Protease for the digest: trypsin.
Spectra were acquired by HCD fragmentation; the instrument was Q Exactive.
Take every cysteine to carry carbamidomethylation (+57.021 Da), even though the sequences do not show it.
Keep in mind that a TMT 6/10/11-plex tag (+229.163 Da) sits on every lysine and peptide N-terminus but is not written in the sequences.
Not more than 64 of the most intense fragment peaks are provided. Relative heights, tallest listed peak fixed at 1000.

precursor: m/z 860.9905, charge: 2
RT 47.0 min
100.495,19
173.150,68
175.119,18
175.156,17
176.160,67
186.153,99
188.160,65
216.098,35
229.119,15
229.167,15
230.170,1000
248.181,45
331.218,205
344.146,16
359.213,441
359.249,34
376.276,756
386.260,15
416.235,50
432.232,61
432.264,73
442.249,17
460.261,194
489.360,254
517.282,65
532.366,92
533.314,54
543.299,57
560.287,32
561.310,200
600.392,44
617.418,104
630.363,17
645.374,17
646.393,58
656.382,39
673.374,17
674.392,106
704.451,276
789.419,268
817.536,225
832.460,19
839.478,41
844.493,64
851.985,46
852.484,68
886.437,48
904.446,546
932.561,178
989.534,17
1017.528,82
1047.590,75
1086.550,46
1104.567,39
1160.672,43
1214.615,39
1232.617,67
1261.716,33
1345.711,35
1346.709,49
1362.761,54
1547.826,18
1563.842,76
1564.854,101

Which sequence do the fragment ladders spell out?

Precursor record: m/z 860.9905 | charge 2+ | neutral mass 1719.966 Da.

From the C-terminus, the y series, with water plus one proton (19.018) as its origin:
y1 376.276: +357.258 = K(+229.16)
y2 489.360: +113.084 = L/I
y3 617.418: +128.058 = Q
y4 704.451: +87.033 = S
y5 817.536: +113.085 = L/I
y6 932.561: +115.025 = D
y7 1047.590: +115.029 = D
y8 1160.672: +113.082 = L/I
y9 1261.716: +101.044 = T
y10 1362.761: +101.045 = T
Delta (MH+ - last y): 358.21 = E with the terminal +229.16

b series, N-terminal residue first, counted from a proton (1.007):
b1 359.213: +358.206 = E with the terminal +229.16
b2 460.261: +101.048 = T
b3 561.310: +101.049 = T
b4 674.392: +113.082 = L/I
b5 789.419: +115.027 = D
b6 904.446: +115.027 = D
b7 1017.528: +113.082 = L/I
b8 1104.567: +87.039 = S
b9 1232.617: +128.050 = Q
b10 1345.711: +113.094 = L/I
Step from the last b ion to MH+ less water: 357.25 = K(+229.16)

For the matched peptide, ETTLDDISQIK, the calculated mass is 1719.966 Da. These steps cannot tell L from I.

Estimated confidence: confident
Fragment ions:
y1: 376.276
y2: 489.360
y3: 617.418
y4: 704.451
y5: 817.536
y6: 932.561
y7: 1047.590
y8: 1160.672
y9: 1261.716
y10: 1362.761
b1: 359.213
b2: 460.261
b3: 561.310
b4: 674.392
b5: 789.419
b6: 904.446
b7: 1017.528
b8: 1104.567
b9: 1232.617
b10: 1345.711
y1-NH3: 359.249
y3-NH3: 600.392
y10-NH3²⁺: 673.374
b2-H2O: 442.249
b3-H2O: 543.299
b4-H2O: 656.382
b6-H2O: 886.437
b8-H2O: 1086.550
b9-H2O: 1214.615
a1: 331.218
a2: 432.264
a3: 533.314
a4: 646.393
a7: 989.534
precursor-H2O²⁺: 851.985
precursor-NH3²⁺: 852.484
int. SQ: 216.098
int. LD: 229.119
int. LDD: 344.146
tag ion: 230.170
b10 isotope: 1346.709